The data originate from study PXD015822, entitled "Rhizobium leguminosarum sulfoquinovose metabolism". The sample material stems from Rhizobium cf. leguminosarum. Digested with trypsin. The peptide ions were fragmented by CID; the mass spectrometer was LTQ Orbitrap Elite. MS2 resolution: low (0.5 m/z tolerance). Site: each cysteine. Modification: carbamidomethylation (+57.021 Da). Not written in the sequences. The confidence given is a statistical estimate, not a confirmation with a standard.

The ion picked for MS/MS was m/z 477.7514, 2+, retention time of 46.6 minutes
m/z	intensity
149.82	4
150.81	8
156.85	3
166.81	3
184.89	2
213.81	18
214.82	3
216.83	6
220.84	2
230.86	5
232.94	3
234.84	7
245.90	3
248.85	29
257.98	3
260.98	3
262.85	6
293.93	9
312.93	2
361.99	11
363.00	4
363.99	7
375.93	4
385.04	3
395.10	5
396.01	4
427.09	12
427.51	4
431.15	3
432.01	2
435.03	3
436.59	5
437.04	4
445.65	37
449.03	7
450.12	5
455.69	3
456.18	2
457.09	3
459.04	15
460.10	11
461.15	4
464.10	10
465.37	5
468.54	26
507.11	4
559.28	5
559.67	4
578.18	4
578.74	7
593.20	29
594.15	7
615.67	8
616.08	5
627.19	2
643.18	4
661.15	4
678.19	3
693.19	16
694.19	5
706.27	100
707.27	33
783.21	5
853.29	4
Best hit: TM[Oxidation]IEGIFK
Conf.: good
PTMs: oxidation on M2; Formula: C43H71N9O13S; Calculated mass: 953.4892 Da; Matched intensity: 50%; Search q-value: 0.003
Matched peaks: 220.84 [a2], 230.86 [b2-H2O], 248.85 [b2], 293.93 [y2], 361.99 [b3], 427.09 [y7++], 464.10 [y4], 468.54 [precursor-H2O++], 593.20 [y5], 594.15 [y5 isotope], 643.18 [b6-H2O], 661.15 [b6], 706.27 [y6], 707.27 [y6 isotope], 853.29 [y7]